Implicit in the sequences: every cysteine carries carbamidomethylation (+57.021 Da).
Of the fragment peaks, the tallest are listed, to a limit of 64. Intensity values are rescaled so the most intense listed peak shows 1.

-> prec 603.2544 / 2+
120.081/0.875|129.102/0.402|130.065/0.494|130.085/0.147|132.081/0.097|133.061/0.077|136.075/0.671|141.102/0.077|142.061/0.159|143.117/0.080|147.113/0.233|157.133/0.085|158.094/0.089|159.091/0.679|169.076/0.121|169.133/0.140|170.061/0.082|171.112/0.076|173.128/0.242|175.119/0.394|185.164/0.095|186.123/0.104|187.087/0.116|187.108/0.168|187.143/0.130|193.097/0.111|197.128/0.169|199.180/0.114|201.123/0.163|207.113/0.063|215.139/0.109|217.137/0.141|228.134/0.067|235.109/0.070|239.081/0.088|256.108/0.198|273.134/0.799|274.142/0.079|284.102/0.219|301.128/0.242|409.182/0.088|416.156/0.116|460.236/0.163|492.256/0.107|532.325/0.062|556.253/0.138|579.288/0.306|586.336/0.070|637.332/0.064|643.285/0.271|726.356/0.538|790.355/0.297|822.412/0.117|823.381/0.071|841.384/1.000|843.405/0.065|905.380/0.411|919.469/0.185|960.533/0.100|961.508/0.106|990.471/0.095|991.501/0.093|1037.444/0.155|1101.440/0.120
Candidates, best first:
1. NWDFSFSM(ox)R, 99%
PTMs: oxidation on M8; Calculated mass: 1204.4971 Da
What each peak is: 120.08 = immonium F; 158.09 = y1-NH3; 159.09 = immonium W; 175.12 = y1; 273.13 = a2; 284.10 = b2-NH3; 301.13 = b2; 409.18 = y3; 416.16 = b3; 492.26 = y4-CH4SO; 556.25 = y4; 579.29 = y5-CH4SO; 643.29 = y5; 726.36 = y6-CH4SO; 790.36 = y6; 841.38 = y7-CH4SO; 905.38 = y7

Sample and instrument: Digestion enzyme: trypsin. Instrument = Q Exactive HF; fragmentation = HCD.